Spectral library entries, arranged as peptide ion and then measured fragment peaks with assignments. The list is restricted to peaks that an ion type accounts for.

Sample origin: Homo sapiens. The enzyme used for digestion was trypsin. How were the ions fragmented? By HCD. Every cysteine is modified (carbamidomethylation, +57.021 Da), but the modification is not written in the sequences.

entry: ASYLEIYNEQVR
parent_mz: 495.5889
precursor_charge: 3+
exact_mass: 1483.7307
MZ | Relative intensity | assignment
131.083 | 8 | a2
136.077 | 100 | imm Y
159.078 | 6 | b2
175.120 | 17 | y1
215.140 | 5 | LE-CO internal
223.109 | 8 | SY-CO internal
226.084 | 2 | NE-H2O internal
243.135 | 9 | LE internal
244.093 | 2 | NE internal
249.161 | 15 | YL-CO internal
251.104 | 3 | SY internal
257.162 | 2 | y2-NH3
274.190 | 12 | y2
277.156 | 9 | YL internal
278.114 | 3 | YN internal
304.132 | 13 | b3-H2O
322.142 | 11 | b3
356.219 | 2 | LEI internal
364.186 | 2 | SYL internal
372.152 | 2 | NEQ internal
385.220 | 3 | y3-NH3
402.249 | 19 | y3
406.199 | 7 | YLE internal
407.230 | 3 | a4
435.224 | 5 | b4
493.236 | 2 | SYLE internal
513.280 | 6 | y4-H2O
531.292 | 20 | y4
536.273 | 6 | a5
546.257 | 6 | b5-H2O
564.270 | 12 | b5
627.325 | 2 | y5-H2O
628.307 | 14 | y5-NH3
645.336 | 55 | y5
659.349 | 3 | b6-H2O
677.350 | 3 | b6
791.367 | 14 | y6-NH3
808.402 | 26 | y6
921.485 | 11 | y7
1050.526 | 7 | y8
$$$$
Certainty: high